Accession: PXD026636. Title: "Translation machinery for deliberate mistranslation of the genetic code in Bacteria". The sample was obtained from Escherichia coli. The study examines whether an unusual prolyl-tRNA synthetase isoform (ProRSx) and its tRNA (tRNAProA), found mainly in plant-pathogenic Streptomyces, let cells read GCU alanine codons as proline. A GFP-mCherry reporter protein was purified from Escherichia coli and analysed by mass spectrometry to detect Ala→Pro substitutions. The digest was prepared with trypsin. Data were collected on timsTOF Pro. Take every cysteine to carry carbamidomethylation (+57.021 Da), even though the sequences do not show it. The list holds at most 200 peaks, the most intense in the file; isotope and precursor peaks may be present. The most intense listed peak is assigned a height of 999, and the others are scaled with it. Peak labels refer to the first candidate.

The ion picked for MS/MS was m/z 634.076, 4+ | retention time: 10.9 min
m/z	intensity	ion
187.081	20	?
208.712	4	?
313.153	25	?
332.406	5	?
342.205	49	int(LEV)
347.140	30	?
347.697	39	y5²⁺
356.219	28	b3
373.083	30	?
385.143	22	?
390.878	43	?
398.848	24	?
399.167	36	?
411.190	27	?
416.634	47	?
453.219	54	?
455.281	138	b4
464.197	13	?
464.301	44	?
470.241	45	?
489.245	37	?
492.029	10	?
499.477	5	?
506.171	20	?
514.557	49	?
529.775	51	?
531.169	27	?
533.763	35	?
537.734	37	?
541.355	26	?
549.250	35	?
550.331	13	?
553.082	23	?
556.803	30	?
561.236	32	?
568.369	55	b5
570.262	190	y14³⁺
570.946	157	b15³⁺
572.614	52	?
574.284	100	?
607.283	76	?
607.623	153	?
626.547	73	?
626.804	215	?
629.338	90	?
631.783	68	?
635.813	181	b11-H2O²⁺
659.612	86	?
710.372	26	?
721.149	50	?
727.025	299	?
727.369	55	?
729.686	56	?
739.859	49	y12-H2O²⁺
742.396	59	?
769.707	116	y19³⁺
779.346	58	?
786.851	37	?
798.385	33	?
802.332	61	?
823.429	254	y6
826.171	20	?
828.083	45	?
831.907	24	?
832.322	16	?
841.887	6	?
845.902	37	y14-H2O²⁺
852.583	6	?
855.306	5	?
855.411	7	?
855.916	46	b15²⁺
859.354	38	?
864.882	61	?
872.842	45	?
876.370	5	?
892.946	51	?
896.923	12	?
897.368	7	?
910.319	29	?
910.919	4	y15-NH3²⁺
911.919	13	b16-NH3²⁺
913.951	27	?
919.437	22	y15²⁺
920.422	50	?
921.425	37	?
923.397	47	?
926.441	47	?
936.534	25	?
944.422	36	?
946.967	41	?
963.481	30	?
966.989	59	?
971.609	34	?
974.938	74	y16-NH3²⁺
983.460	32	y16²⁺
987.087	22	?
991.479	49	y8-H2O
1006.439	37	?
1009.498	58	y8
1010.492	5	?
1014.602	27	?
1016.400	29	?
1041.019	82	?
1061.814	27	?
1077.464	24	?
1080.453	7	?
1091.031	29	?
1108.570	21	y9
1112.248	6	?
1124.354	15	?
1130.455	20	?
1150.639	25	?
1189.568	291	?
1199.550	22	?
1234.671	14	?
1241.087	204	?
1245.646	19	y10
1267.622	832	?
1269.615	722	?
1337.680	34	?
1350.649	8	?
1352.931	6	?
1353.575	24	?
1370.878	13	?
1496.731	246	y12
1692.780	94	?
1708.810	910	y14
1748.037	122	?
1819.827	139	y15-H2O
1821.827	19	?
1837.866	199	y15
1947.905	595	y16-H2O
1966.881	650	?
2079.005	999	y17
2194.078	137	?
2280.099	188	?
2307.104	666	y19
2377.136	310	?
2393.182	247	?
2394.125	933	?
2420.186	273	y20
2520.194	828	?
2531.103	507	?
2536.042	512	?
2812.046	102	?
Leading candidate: ILEVLQEPDNHHVS(fo)AEDLYKR [85%]
Mods: formylation on S14; Theoretical neutral mass: 2532.2609 Da; Intensity explained: 35%; Backbone bonds with an ion: 13 of 20; Source protein: Ferric uptake regulation protein (fur, P0A9B1); Organism: Escherichia coli; Neutral mass: 2532.275 Da; Stretches of unproven order: P8-D9, N10-H11, S14-A15, D17-R21